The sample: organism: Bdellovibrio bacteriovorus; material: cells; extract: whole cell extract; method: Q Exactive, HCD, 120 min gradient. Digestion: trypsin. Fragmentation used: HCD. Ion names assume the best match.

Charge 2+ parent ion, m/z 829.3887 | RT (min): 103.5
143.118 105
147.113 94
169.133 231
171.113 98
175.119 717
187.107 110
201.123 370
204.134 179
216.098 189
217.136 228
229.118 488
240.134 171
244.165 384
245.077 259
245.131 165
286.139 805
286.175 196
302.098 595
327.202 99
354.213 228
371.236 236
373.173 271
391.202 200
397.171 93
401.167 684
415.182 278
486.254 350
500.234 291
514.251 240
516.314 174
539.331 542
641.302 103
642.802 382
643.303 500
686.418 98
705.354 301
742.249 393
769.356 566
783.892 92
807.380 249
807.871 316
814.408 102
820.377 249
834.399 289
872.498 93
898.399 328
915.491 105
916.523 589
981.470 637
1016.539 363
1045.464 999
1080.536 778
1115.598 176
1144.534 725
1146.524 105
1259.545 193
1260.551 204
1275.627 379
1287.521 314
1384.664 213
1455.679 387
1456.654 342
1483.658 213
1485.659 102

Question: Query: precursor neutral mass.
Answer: Neutral mass = 2 × (m/z − 1.00728) = 1656.763 Da.

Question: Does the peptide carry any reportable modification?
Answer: Yes. Mods: oxidation on M13.

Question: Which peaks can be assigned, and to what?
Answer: y1 +K 147.11; y2 +P 244.17; y3 +M[Oxidation] 391.20; y5 +SY 641.30; y7 +GA 769.36; y8 +E 898.40; y9 +F 1045.46; y10 +V 1144.53; b2 +ID 229.12; b4 +EG 415.18; b5 +V 514.25; y3-CH4SO 327.20; y7-CH4SO 705.35; y8-CH4SO 834.40; y9-CH4SO 981.47; y10-CH4SO 1080.54; b4-H2O 397.17; a2 201.12; a5 486.25; internal-GAS 216.10; internal-EGV 286.14; internal-DEG 302.10; internal-DEGV 401.17

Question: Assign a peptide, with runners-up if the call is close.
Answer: IDEGVVFEGASYM[Oxidation]PK (confidence 90%)

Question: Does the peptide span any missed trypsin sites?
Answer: No missed cleavages.

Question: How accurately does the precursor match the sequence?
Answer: By calculation the m/z is 829.3925, which means an error of -4.6 ppm.

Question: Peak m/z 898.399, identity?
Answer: Ion y8 is the peak at m/z 898.399: the last 8 residues (EGASYMPK), charge 1+.

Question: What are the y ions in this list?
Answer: y1, y2, y3, y5, y7, y8, y9 and y10.